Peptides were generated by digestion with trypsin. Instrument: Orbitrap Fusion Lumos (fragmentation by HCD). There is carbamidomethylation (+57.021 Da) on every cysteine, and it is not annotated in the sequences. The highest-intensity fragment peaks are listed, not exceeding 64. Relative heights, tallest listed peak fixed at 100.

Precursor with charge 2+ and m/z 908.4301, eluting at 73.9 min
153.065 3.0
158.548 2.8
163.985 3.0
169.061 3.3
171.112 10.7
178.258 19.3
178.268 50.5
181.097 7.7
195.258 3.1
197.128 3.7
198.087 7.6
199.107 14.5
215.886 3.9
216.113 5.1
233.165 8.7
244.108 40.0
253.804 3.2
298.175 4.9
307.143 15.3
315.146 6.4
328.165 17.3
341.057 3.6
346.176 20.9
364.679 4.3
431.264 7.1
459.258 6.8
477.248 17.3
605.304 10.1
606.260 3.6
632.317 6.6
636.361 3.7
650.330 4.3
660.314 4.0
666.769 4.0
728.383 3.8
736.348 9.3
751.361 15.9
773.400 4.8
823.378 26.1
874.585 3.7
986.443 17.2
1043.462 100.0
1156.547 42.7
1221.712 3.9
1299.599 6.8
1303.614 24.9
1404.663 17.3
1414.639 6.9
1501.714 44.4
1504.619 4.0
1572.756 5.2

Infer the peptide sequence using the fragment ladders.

Precursor at m/z 908.4301 and 2+, hence neutral mass 1814.846 Da.

y series from the C-terminal end, starting value H2O + H+ (19.018):
y2 307.143: +288.125 = a gap, perhaps C(+57.02) + K
y4 477.248: +170.105 = a gap, perhaps A + V, or G + L/I
y5 605.304: +128.056 = Q
y6 736.348: +131.044 = M
y7 823.378: +87.030 = S
y8 986.443: +163.065 = Y
y9 1043.462: +57.019 = G
y10 1156.547: +113.085 = L/I
y11 1303.614: +147.067 = F
y12 1404.663: +101.049 = T
y13 1501.714: +97.051 = P
y14 1572.756: +71.042 = A
MH+ - last y ion: 243.10 = a gap, perhaps D + Q, or E + N, or G + W

b-ion ladder, read starting at the N-terminus, from a single proton (1.007):
b2 244.108: +243.101 = a gap, perhaps D + Q, or E + N, or G + W
b3 315.146: +71.038 = A
b 660.314: +345.168 = an unread stretch
b 773.400: +113.086 = L/I

Together the steps give [243.101 Da]APTFLGYSMQ[170.105 Da][288.125 Da], with each open stretch written as its mass. Leu and Ile weigh the same, so both are written L.

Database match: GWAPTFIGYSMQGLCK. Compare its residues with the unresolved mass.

243.101 = GW (calculated 243.101)
170.105 = GL (calculated 170.106)
288.125 = C[Carbamidomethyl]K (calculated 288.126)
Its calculated mass is 1814.848 Da, and the precursor gives 1814.846.

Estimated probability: 0.99
Identified fragments:
307.143	y2
477.248	y4
605.304	y5
736.348	y6
823.378	y7
986.443	y8
1043.462	y9
1156.547	y10
1303.614	y11
1404.663	y12
1501.714	y13
751.361	y13++
1572.756	y14
244.108	b2
315.146	b3
660.314	b6
773.400	b7
216.113	a2
632.317	a6
171.112	int. IG
181.097	int. PT-H2O
199.107	int. PT
328.165	int. PTF-H2O
346.176	int. PTF
459.258	int. PTFI